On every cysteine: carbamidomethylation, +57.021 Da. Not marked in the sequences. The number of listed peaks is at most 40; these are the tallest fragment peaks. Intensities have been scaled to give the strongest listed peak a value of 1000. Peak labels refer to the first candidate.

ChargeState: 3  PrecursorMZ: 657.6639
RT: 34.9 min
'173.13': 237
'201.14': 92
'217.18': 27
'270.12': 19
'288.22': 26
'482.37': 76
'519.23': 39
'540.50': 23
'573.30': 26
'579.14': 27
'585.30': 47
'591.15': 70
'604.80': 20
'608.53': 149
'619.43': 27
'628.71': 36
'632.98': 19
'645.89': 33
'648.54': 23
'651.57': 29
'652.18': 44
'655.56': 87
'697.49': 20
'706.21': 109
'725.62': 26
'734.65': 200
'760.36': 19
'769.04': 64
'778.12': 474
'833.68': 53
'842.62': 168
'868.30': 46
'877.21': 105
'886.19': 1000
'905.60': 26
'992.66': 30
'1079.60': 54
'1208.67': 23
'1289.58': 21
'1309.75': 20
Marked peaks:
  173.13 a2
  201.14 b2
  270.12 b3-18
  288.22 b3
  482.37 y4
  519.23 y15^3
  540.50 y10^2
  591.15 y17^3
  604.80 y11^2
  619.43 y5
  655.56 y12^2
  706.21 y13^2 or y6
  725.62 y14-18^2
  734.65 y14^2
  769.04 y15-18^2
  778.12 y15^2
  842.62 y16^2
  877.21 y17-18^2
  886.19 y17^2
  905.60 y8
  992.66 y9
  1079.60 y10
  1208.67 y11
  1309.75 y12
Suggested sequence: SLSESGTTESSKASHPLPR
Confidence: secure, 99%
Molecular formula: C81H135N25O32 | Calculated monoisotopic mass: 1969.9705 Da | Precursor error: -0.3 ppm | Explained intensity: 83% | Cleavages seen: 11 of 18 | Protein match: Nuclear mitotic apparatus protein 1 isoform X1 (NUMA1, A0ABM5FVN3) | Organism: Pogona vitticeps | Observed mass: 1969.970 Da | Residues whose order the peaks leave open: S1-L2, G6-T7, K12-S14, P16-R19

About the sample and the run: Taxon: Pogona vitticeps. The study profiles transcriptome and proteome changes across the hibernation season in a reptile, the central bearded dragon. Brain, heart and skeletal muscle were taken from three male animals per time point; proteomics compared late hibernation with 2 months post-arousal using label-free quantification. The protein sample was treated with trypsin for digestion. Measured on Orbitrap Fusion Lumos. Fragment m/z values are accurate only to about 0.5.